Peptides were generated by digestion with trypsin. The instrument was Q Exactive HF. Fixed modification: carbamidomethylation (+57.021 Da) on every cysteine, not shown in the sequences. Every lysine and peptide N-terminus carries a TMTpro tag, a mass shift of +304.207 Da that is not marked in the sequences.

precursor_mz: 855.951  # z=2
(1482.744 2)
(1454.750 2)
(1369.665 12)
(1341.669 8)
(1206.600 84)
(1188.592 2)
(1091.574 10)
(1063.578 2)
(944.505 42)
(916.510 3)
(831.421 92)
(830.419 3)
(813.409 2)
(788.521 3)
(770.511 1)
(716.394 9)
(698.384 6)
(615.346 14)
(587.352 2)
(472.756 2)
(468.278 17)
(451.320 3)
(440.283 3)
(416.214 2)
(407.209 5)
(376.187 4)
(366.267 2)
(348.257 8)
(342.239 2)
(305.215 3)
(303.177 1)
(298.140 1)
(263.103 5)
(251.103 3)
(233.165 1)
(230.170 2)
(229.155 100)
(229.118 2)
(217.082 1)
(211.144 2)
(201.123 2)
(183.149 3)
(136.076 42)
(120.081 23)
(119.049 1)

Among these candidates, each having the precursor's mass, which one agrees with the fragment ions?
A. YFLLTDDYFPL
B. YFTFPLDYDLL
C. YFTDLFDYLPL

Answer C: YFTDLFDYLPL.

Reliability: 99%
Ions assigned: 229.155 [y2 +PL], 342.239 [y3 +L], 468.278 [b1 +Y], 615.346 [b2 +F], 716.394 [b3 +T], 831.421 [b4 +D], 944.505 [b5 +L], 1091.574 [b6 +F], 1206.600 [b7 +D], 1369.665 [b8 +Y], 1482.744 [b9 +L], 211.144 [y2-H2O], 698.384 [b3-H2O], 813.409 [b4-H2O], 1188.592 [b7-H2O], 440.283 [a1], 587.352 [a2], 916.510 [a5], 1063.578 [a6], 1341.669 [a8], 1454.750 [a9], 201.123 [internal DL-CO], 217.082 [internal TD], 229.118 [internal DL], 263.103 [internal FD], 376.187 [internal DLF], 120.081 [immonium F], 136.076 [immonium Y], 305.215 [whole tag]